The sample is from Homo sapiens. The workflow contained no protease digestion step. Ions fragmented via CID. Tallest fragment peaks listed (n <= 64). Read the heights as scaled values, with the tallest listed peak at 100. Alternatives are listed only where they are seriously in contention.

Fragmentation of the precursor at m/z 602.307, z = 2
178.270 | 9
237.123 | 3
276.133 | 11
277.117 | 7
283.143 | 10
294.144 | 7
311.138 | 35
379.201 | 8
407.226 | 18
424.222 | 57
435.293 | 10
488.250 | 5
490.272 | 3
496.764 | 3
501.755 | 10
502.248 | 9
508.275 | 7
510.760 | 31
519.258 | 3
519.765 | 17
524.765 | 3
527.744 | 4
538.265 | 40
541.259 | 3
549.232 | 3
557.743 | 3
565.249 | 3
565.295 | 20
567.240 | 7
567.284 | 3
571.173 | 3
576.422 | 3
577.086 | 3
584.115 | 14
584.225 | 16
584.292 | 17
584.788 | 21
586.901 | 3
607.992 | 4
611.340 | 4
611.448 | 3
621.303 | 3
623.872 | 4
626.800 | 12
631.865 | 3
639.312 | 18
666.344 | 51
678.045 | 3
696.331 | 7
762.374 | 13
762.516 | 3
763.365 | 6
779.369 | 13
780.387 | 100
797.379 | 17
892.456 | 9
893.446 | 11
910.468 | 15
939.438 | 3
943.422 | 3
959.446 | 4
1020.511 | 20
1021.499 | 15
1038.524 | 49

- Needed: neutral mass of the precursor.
  Using (m/z − 1.00728) × 2, the mass is 1202.599 Da.

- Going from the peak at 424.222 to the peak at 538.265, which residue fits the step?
  A residue mass of 114.043, that of asparagine (N), matches the observed gap of 114.043.

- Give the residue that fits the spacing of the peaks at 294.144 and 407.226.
  Measured gap 113.082 versus residue mass 113.084: a match to leucine or isoleucine (L/I).

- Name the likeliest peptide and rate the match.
  FYINTGTLQF
Estimated confidence: very strong
Other candidates: none

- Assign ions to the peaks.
  780.387,y7
424.222,b3
666.344,y6
1038.524,b9
538.265,b4
311.138,b2
565.295,y5
1020.511,b9-H2O
639.312,b5
407.226,y3
797.379,b7
910.468,b8
1021.499,b9-NH3
762.374,y7-H2O
779.369,b7-H2O
893.446,b8-NH3
276.133,y2-H2O
283.143,a2
892.456,b8-H2O
508.275,y4
294.144,y2
696.331,b6
277.117,y2-NH3
763.365,y7-NH3
621.303,b5-H2O

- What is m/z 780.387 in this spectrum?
  The signal at m/z 780.387 is annotated y7: the last 7 residues (NTGTLQF), charge 1+.